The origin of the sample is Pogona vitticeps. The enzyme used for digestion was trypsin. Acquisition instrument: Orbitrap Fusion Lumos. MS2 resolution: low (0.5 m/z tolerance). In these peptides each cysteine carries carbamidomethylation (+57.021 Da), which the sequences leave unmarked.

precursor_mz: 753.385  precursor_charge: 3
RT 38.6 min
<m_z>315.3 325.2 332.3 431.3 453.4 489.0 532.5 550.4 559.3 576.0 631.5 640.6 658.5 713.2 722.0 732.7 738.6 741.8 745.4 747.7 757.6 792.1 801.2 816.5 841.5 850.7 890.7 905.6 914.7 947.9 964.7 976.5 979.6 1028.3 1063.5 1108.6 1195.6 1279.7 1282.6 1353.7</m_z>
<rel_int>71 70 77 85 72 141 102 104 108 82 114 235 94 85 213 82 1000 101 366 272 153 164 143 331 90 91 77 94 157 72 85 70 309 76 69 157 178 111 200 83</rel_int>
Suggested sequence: RPAPKPEEASSEYASVQVQGK
Match probability: 99%
Other possibilities: none in contention
Mods: none
Elemental formula: C97H156N28O34
Monoisotopic mass: 2257.1339 Da
Bond coverage: 15 of 20
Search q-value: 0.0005
Neutral mass: 2257.133 Da
Order taken from the database: R1-A3, P4-K5, P6-E7, G20-K21
Marked peaks: b3 (325.2), y3 (332.3), y4 (431.3), b8^2+ (453.4), b9^2+ (489.0), b10^2+ (532.5), b5 (550.4), y5 (559.3), b11^2+ (576.0), b12-H2O^2+ (631.5), b12^2+ (640.6), y6 (658.5), b13^2+ (722.0), y14^2+ (741.8), y7 (745.4), prec-H2O^3+ (747.7), b14^2+ (757.6), b15-H2O^2+ (792.1), b15^2+ (801.2), y8 (816.5), b16-H2O^2+ (841.5), b16^2+ (850.7), b17-H2O^2+ or b8 (905.6), b17^2+ (914.7), b9 (976.5), y9 (979.6), b19^2+ (1028.3), b10 (1063.5), y10 (1108.6), y11 (1195.6), b12 (1279.7), y12 (1282.6), y13 (1353.7)